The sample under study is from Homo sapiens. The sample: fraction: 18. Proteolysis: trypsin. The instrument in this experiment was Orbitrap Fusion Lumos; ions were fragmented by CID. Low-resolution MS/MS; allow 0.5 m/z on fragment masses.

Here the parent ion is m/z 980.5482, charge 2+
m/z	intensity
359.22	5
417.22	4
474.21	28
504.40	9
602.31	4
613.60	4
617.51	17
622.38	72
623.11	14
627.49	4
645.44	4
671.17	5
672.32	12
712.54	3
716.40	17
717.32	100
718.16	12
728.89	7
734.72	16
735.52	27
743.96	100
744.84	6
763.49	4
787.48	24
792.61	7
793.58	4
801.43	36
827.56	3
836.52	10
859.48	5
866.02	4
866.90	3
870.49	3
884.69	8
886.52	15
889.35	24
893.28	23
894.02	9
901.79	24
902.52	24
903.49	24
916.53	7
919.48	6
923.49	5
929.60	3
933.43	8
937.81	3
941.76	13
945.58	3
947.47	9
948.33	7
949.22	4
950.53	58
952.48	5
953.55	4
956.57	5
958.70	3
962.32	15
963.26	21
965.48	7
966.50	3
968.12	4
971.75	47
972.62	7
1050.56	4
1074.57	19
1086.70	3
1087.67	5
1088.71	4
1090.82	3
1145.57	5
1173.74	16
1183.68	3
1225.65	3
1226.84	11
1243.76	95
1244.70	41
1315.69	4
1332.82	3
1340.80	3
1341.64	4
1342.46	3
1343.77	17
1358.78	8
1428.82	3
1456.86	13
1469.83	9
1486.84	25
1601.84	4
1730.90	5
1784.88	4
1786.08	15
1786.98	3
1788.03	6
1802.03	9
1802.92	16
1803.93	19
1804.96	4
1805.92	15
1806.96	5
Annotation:
359.22  b1
417.22  y3
474.21  b2
504.40  y4
602.31  b3
617.51  y5
622.38  y9++
716.40  y6
717.32  b4
718.16  b4 iso1
743.96  y11++
787.48  y7
801.43  y12++
836.52  b11++
886.52  y8
971.75  precursor-H2O++
1074.57  b5
1173.74  b6
1243.76  y9
1340.80  y10-H2O
1343.77  b8
1358.78  y10
1428.82  a9
1456.86  b9
1469.83  y11-NH3
1486.84  y11
1601.84  y12
1786.08  b12
1786.98  b12 iso1
Best match: [TMT6plex]-EDQDK[TMT6plex]VAVLSQNR
Confidence in the match: 0.99
PTMs: a TMT 6/10/11-plex tag on the N-terminus and a TMT 6/10/11-plex tag on K5; Elemental formula: C77[13C]8H144N22[15N]2O28; Precursor mass error: +1.4 ppm; Protein: Acetyl-CoA acetyltransferase, cytosolic (ACAT2, Q9BWD1); Protein's organism: Homo sapiens; Precursor neutral mass: 1959.082 Da; Order not shown by the fragments: none